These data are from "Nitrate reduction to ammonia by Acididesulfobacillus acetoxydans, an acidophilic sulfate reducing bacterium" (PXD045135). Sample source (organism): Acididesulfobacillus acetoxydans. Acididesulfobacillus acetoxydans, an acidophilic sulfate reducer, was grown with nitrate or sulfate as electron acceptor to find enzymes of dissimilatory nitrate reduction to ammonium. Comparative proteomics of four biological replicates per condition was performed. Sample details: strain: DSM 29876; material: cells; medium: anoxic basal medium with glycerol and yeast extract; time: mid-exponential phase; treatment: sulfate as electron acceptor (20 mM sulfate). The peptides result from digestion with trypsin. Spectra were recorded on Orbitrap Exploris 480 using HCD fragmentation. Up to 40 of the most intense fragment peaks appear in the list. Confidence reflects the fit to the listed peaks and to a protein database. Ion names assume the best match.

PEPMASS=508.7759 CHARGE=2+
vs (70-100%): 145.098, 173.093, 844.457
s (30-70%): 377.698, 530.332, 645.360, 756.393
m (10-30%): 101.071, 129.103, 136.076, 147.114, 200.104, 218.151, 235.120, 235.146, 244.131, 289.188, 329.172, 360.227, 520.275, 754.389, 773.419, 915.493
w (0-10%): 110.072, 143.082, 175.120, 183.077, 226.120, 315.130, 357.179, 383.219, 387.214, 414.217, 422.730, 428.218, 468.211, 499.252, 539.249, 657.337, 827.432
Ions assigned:
* 147.114 = y1 +K
* 218.151 = y2 +A
* 289.188 = y3 +A
* 360.227 = y4 +A
* 530.332 = y6 +GL
* 645.360 = y7 +D
* 773.419 = y8 +Q
* 387.214 = y8^2
* 844.457 = y9 +A
* 422.730 = y9^2
* 915.493 = y10 +A
* 173.093 = b2 +TA
* 244.131 = b3 +A
* 129.103 = y1-18
* 756.393 = y8-17
* 827.432 = y9-17
* 414.217 = y9-17^2
* 226.120 = b3-18
* 145.098 = a2
* 143.082 = int. AA
* 200.104 = int. AQ
* 315.130 = int. AQD
* 357.179 = int. DGLA
* 101.071 = Imm-Q
Suggested sequence: TAAQDGLAAAK [confident]
Protein: UPF0210 protein DEACI_1811 (DEACI_1811, A0A8S0W2Z5) | Species: Acididesulfobacillus acetoxydans | Neutral mass: 1015.537 Da